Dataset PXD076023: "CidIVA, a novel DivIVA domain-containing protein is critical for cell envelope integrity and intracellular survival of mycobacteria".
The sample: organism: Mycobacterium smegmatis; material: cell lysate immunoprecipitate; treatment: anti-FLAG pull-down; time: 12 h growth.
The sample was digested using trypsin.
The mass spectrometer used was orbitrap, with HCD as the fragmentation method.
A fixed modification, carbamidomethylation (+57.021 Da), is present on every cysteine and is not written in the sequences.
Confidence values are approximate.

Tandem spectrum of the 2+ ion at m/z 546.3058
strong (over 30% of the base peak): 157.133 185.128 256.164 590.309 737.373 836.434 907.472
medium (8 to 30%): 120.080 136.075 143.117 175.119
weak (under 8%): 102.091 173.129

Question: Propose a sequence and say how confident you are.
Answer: ALAVFGGMGLR (confidence 0.99)

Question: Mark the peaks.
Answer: y1 at 175.12, y6 at 590.31, y7 at 737.37, y8 at 836.43, y9 at 907.47, b2 at 185.13, b3 at 256.16, a2 at 157.13, imm(F) at 120.08

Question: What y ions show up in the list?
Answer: y1, y6, y7, y8 and y9.